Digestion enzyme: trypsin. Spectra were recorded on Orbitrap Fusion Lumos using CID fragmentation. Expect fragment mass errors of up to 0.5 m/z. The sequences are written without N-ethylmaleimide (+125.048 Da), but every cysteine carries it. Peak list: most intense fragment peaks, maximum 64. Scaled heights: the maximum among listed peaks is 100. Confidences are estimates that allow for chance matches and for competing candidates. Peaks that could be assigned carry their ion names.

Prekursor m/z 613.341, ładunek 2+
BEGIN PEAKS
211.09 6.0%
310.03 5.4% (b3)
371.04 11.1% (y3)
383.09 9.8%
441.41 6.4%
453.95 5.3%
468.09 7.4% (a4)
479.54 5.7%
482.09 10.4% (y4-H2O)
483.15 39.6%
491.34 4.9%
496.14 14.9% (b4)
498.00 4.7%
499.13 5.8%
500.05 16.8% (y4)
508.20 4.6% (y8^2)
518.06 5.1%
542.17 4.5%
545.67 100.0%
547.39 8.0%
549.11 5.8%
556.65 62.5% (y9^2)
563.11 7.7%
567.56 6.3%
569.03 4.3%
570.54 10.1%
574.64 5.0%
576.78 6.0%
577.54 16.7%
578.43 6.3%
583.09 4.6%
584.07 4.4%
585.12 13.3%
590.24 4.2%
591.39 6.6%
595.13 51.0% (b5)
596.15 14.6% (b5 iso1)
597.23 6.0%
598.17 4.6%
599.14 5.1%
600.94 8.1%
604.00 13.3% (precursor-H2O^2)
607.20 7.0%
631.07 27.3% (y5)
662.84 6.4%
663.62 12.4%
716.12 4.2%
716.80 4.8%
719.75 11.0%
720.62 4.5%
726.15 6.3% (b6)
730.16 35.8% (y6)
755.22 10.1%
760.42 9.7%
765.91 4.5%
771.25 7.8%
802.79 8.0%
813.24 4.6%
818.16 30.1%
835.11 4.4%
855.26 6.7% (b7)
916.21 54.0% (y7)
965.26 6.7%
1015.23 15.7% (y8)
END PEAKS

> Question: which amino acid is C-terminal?
R, arginine.

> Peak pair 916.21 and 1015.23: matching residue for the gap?
The two peaks differ by 99.02; this matches valine (V), residue mass 99.07.

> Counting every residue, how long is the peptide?
Number of residues: 10.

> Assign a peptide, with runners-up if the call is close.
IPVWVMEPVR
Reliability: 0.99

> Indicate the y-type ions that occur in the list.
y3, y4, y5, y6, y7, y8 and y9.

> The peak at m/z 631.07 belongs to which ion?
That peak, m/z 631.07, is y5: the last 5 residues (MEPVR), charge 1+.

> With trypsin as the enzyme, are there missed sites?
No, none.